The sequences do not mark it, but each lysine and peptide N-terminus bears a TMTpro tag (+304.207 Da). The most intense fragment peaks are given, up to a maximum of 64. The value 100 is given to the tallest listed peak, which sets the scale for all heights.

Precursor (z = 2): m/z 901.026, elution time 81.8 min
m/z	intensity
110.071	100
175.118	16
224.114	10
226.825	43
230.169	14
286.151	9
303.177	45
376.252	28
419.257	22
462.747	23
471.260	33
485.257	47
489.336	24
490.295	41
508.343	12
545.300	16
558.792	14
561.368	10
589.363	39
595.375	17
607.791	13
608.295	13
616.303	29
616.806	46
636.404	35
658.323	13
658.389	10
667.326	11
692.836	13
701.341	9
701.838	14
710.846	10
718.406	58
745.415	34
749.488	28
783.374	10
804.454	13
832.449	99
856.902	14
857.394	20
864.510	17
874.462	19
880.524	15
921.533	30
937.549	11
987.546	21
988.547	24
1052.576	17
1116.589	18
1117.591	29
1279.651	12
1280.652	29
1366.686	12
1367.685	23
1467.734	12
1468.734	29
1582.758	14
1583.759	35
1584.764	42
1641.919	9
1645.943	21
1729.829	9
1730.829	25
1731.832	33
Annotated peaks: y2 at 508.34, y3 at 595.38, y6 at 864.51, y7 at 921.53, y8 at 1052.58, b1 at 376.25, b2 at 489.34, b3 at 636.40, b4 at 749.49, b5 at 880.52, b6 at 937.55
Ranking:
1) AIFLMGPTASGK, 99%
Mods: only the fixed ones
Calculated monoisotopic mass: 1800.0465 Da
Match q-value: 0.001
Observed mass: 1800.037 Da
Probably mixed in: NAVENHFDTSYELESLLEQR, 3+, precursor 900.11. Ions: y1 at 175.12, y2 at 303.18, b2 at 490.30, b3 at 589.36, y5 at 658.39, b4 at 718.41, y6 at 745.42, b5 at 832.45, y7 at 874.46, y8 at 987.55, y9 at 1116.59, y10 at 1279.65, y11 at 1366.69, y12 at 1467.73, y13 at 1582.76, y14 at 1729.83

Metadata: Proteins were subjected to digestion with trypsin. The mass spectrometer was Orbitrap Fusion Lumos.